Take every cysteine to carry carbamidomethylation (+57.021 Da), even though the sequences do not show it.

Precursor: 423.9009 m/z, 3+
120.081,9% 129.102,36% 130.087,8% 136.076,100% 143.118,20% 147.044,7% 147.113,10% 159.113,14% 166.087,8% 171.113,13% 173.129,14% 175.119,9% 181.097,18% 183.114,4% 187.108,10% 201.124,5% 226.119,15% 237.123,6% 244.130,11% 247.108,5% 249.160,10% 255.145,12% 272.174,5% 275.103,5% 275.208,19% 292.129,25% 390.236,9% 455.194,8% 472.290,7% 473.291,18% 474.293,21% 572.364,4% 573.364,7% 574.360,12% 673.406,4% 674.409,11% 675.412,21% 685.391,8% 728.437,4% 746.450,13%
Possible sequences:
- YQYLQAIDKK - 0.99
Mods: none
Elemental formula: C59H92N14O17
Matched intensity: 46%
From protein: Protein translocase subunit SecA (secA, Q73LG6)
Precursor neutral mass: 1268.681 Da
Fragment ions:
  129.102 y1-H2O
  130.087 y1-NH3
  136.076 immonium Y
  147.113 y1
  187.108 y3-NH3^2
  275.103 b2-NH3
  275.208 y2
  292.129 b2
  390.236 y3
  455.194 b3
  574.360 y5
  685.391 y6-NH3

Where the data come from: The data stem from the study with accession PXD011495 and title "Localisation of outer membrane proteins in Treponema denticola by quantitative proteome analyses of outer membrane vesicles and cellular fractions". Derived from Treponema denticola ATCC 35405. Sample details: strain: ATCC 35405. Digestion protease: trypsin. Data were collected with HCD fragmentation on Q Exactive.